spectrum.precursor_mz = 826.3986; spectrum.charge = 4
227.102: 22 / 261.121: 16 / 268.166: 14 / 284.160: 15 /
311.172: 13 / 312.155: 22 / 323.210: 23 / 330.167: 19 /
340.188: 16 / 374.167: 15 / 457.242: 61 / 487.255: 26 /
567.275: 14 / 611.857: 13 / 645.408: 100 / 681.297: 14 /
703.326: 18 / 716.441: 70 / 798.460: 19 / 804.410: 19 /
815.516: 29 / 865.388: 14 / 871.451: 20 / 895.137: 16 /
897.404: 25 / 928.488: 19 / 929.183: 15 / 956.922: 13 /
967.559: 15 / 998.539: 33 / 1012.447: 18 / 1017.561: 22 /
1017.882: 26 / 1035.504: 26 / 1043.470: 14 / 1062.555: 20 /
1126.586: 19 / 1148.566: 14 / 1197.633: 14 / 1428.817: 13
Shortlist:
1. FPELSEPYEGFHNM[Oxidation]VFTEESTVAPFLLR, probability 0.90
PTMs: oxidation on M14 | Formula: C153H220N34O46S | Calculated mass: 3301.5642 Da | Error: +0.3 ppm | Backbone bonds with an ion: 7 of 27 | Protein match: O-Acetylhomoserine sulfhydrylase (metY, Q1LPA6) | Precursor neutral mass: 3301.565 Da
Assignments:
- VAP internal, 268.166
- ELS-H2O internal, 312.155
- y5++, 323.210
- ELS internal, 330.167
- PEL internal, 340.188
- b3+, 374.167
- b4+, 487.255
- y5+, 645.408
- b6+, 703.326
- y6+, 716.441
- y7+, 815.516
- b15++, 897.404
- b17-H2O++, 1012.447

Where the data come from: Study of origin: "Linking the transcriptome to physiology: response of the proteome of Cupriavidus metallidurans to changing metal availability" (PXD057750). Biological source: Cupriavidus metallidurans CH34. Experimental condition: medium: Tris-buffered mineral salt medium with sodium gluconate. Protease used: trypsin. Peptides were fragmented with HCD and the spectra were recorded on Orbitrap Exploris 480.